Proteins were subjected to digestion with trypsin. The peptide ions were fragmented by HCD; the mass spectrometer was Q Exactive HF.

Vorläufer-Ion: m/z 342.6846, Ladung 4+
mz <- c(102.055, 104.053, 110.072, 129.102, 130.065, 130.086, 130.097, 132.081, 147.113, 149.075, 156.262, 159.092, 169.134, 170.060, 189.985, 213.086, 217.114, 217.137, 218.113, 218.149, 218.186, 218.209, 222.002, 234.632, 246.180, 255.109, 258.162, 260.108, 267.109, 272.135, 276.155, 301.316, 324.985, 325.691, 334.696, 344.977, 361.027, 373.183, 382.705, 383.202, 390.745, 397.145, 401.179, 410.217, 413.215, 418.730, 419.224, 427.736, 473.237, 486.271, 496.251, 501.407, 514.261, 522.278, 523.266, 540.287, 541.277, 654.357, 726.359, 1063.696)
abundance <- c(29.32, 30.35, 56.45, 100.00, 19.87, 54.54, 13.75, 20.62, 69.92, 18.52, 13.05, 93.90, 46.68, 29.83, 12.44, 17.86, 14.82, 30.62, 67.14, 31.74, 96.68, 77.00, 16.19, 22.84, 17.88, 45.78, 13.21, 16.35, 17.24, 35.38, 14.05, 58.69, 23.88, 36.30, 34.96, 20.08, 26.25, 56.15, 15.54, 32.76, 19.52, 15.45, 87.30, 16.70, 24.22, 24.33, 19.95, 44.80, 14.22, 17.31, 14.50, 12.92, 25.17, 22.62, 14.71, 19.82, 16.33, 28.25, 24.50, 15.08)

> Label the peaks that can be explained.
{"147.113": "y(1)", "413.215": "y(3)", "334.696": "y(5)^2", "427.736": "y(6)^2", "272.135": "b(2)", "401.179": "b(3)", "514.261": "b(4)", "129.102": "y(1)-H2O", "130.086": "y(1)-NH3", "276.155": "y(4)-H2O^2", "325.691": "y(5)-H2O^2", "418.730": "y(6)-H2O^2", "419.224": "y(6)-NH3^2", "540.287": "y(8)-NH3^2", "255.109": "b(2)-NH3", "496.251": "b(4)-H2O", "373.183": "a(3)", "522.278": "internal-VREH", "102.055": "immonium E", "110.072": "immonium H", "159.092": "immonium W"}

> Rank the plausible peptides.
1. DRELWVREHK (0.99)

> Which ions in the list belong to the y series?
y1, y3, y5 and y6.

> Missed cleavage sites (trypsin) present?
2, after R2 and R7.